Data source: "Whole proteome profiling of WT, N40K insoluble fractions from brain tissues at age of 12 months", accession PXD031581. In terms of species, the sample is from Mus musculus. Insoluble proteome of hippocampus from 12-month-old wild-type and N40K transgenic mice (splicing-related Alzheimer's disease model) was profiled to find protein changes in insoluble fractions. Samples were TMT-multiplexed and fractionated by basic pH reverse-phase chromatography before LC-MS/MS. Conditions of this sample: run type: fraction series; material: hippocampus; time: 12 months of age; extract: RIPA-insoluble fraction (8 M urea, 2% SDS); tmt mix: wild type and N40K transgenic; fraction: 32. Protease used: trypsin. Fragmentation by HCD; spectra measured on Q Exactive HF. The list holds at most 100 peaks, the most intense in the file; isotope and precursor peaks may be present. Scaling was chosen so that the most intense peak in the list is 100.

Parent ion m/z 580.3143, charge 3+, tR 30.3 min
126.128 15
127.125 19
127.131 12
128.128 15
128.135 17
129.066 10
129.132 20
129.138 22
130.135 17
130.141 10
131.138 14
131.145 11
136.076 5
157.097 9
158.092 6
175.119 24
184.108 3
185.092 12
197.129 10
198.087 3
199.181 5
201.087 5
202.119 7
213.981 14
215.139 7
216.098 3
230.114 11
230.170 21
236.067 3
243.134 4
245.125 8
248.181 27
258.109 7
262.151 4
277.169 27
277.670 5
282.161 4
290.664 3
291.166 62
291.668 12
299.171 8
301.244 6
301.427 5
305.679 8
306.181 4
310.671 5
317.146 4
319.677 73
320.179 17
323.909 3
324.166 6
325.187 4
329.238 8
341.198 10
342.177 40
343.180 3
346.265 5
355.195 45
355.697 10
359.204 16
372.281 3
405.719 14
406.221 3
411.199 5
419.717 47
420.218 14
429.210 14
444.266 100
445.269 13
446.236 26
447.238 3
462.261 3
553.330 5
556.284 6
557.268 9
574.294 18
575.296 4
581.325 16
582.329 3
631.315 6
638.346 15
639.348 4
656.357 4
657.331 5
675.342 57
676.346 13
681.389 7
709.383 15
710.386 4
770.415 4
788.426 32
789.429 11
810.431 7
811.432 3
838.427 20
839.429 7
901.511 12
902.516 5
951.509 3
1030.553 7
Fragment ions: y1 (175.119); y2 (262.151); y3 (359.204); y4 (446.236); y5 (574.294); y6 (675.342); y7 (788.426); y8 (901.511); y9 (1030.553); b1 (329.238); b2 (444.266); b3²⁺ (291.166); b4 (638.346); b4²⁺ (319.677); b5 (709.383); b5²⁺ (355.195); b6 (838.427); b6²⁺ (419.717); b7 (951.509); y1-NH3 (158.092); y2-NH3 (245.125); y3-NH3 (342.177); y4-NH3 (429.210); y5-H2O (556.284); y5-NH3 (557.268); y6-H2O (657.331); y7-H2O (770.415); b3-H2O²⁺ (282.161); b4-H2O²⁺ (310.671); a1 (301.244); a3 (553.330); a5 (681.389); a6 (810.431); GA internal (129.066); SP-CO internal (157.097); SP internal (185.092); IT-H2O internal (197.129); QS-H2O internal (198.087); AE internal (201.087); TQ-CO internal (202.119); IT internal (215.139); QS internal (216.098); TQ internal (230.114); EI internal (243.134); GAE internal (258.109); TQS internal (317.146); whole tag (230.170); tag reporter (126.128); tag reporter (127.125); tag reporter (127.131); tag reporter (128.128); tag reporter (128.135); tag reporter (129.132); tag reporter (129.138); tag reporter (130.135); tag reporter (130.141); tag reporter (131.138); tag reporter (131.145); b3²⁺ iso1 (291.668); b4²⁺ iso1 (320.179); y3-NH3 iso1 (343.180); b5²⁺ iso1 (355.697); b6²⁺ iso1 (420.218); b2 iso1 (445.269); y4 iso1 (447.238); y5 iso1 (575.296); b4 iso1 (639.348); y6 iso1 (676.346); b5 iso1 (710.386); y7 iso1 (789.429); a6 iso1 (811.432); b6 iso1 (839.429); y8 iso1 (902.516)
Leading candidate: [+229.1629]-VDHGAEIITQSPSR
Assignment confidence: 0.99
Mods: a TMT 6/10/11-plex tag on the N-terminus; Molecular formula: C71[13C]4H124N21[15N]O25; Monoisotopic mass: 1737.9213 Da; Explained intensity: 85%; Backbone bonds with an ion: 13 of 13; Order not fixed by the main ion series: none